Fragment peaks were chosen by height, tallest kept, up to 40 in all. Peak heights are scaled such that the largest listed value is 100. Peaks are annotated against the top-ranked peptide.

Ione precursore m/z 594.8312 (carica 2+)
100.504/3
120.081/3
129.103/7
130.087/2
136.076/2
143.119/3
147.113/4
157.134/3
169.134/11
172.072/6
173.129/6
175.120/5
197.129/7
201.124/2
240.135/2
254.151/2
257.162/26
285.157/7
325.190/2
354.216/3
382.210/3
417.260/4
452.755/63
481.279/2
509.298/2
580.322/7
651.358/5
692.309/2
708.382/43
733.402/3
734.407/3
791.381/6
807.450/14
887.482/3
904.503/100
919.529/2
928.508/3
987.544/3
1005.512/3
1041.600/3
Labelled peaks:
175.12	y1 +R
417.26	y4 +GGK
580.32	y5 +Y
651.36	y6 +A
708.38	y7 +G
807.45	y8 +V
904.50	y9 +P
452.76	y9++
509.30	y10++ +L
172.07	b3 +GGG
285.16	b4 +L
382.21	b5 +P
481.28	b6 +V
887.48	y9-NH3
257.16	a4
354.22	a5
169.13	PV-CO internal
197.13	PV internal
254.15	PVG internal
325.19	GGLP internal
136.08	immonium Y
ID: GGGLPVGAYGGKR
Reliability: very high
Close rivals: none found
Precursor mass error: +5.7 ppm
Explained intensity: 84%
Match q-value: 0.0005
From protein: Glutamate-1-semialdehyde 2,1-aminomutase (hemL, Q725I1)
Residues: 269-281
Precursor neutral mass: 1187.648 Da
Order not fixed by the main ion series: G10-K12

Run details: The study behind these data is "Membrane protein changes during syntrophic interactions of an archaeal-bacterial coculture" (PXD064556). The study covers Nitratidesulfovibrio vulgaris str. Hildenborough and Methanococcus maripaludis S2. Recorded for this sample: material: whole cells; medium: CCMA medium, anaerobic, 37 °C; time: stationary phase. Protein cleavage by trypsin. Fragmentation: HCD; instrument: Orbitrap Exploris 480.